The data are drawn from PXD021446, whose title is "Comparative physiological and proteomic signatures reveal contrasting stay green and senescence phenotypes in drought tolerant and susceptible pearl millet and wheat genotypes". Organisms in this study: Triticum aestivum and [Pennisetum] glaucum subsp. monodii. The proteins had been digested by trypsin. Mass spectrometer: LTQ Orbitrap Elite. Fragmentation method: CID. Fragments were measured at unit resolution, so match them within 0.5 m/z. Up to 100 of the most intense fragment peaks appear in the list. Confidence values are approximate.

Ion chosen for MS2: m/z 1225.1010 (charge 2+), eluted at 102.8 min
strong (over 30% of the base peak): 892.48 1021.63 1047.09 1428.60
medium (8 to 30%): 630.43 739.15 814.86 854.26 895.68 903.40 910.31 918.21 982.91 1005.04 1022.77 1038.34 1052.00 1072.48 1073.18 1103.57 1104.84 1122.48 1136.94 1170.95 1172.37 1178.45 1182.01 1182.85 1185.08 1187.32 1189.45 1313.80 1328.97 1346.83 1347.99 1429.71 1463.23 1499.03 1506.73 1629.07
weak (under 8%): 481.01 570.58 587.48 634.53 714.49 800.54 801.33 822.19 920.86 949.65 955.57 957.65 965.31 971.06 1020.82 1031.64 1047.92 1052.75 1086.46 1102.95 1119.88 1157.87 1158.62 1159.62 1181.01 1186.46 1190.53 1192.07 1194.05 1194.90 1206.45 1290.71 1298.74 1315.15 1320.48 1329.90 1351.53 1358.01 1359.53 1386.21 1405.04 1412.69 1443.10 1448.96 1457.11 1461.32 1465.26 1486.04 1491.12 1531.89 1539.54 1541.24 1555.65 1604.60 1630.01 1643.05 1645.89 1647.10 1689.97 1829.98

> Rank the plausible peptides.
(ac)-AAGDEEQGFRPLDEASLVAYIR
Probability: 99%

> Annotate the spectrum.
y9: 1021.63
b13: 1428.60
y18^2: 1047.09
y8: 892.48
y9 iso1: 1022.77
b13 iso1: 1429.71
y18-H2O^2: 1038.34
y12: 1346.83
b10: 1103.57
y17^2: 982.91
y16^2: 918.21
b12: 1313.80
y15^2: 854.26
y19^2: 1104.84
b8: 800.54
y15-NH3: 1689.97
b10-NH3: 1086.46

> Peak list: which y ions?
y8, y9, y12, y15, y16, y17, y18 and y19.

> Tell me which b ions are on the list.
b8, b10, b12 and b13.